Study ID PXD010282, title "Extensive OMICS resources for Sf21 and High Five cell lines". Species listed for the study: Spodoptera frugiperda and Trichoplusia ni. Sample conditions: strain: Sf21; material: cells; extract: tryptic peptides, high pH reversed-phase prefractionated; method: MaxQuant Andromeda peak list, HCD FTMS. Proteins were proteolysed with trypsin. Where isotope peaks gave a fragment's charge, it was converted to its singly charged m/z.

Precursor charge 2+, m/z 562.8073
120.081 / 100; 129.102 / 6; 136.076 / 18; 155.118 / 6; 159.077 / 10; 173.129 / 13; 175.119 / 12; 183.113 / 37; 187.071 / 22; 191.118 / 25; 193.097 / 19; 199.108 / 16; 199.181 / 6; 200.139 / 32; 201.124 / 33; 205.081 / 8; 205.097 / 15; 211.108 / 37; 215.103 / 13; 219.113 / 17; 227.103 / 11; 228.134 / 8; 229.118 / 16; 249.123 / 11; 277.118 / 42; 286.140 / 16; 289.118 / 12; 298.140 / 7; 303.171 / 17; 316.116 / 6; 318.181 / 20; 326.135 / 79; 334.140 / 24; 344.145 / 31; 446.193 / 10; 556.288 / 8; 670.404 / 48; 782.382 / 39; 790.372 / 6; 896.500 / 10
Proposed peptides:
1. IDPEPWIVR | 45%
2. none of these | 55%
Measured neutral mass: 1123.600 Da
Assigned peaks: 175.119 = y1 | 201.124 = a2 | 211.108 = b2-H2O | 229.118 = b2 | 670.404 = y5 | 896.500 = y7